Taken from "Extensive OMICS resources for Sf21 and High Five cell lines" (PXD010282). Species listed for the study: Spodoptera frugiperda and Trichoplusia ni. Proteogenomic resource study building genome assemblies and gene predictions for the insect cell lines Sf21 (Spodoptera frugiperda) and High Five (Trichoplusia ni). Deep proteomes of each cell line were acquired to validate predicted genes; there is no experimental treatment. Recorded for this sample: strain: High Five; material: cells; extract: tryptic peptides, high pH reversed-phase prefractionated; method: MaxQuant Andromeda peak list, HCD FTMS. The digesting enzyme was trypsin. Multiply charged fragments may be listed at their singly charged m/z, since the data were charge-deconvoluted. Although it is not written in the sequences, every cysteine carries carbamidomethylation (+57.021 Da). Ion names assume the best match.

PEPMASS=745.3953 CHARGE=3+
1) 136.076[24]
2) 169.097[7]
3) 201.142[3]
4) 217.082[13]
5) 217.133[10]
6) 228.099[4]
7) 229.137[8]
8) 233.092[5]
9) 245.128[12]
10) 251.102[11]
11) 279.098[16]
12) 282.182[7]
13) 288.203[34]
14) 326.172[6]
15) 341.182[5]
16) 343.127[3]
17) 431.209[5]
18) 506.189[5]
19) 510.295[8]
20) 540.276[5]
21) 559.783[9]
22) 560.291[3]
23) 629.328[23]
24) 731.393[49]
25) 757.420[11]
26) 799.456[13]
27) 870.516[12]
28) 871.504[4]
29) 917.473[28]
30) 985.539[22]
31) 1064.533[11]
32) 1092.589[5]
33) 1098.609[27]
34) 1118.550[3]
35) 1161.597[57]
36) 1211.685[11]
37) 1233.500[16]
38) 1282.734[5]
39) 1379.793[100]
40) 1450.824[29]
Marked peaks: 288.203 y2 +LR, 629.328 y5 +PED, 757.420 y6 +K, 870.516 y7 +I, 985.539 y8 +D, 1098.609 y9 +L, 1211.685 y10 +I, 1282.734 y11 +A, 1379.793 y12 +P, 1450.824 y13 +A, 799.456 y14^2+ +F, 279.098 b2 +YD, 506.189 b5-H2O, 1118.550 b11-H2O, 251.102 a2, 169.097 int. AP, 282.182 int. PAI, 510.295 int. PAILD, 136.076 Y immonium
Peptide call: YDSGTIFAPAILDIKPEDLR, probability 99%
PTMs: none | Precursor mass error: +0.5 ppm | Cleavages seen: 12 of 19 | Cleavage: one end was not made by the enzyme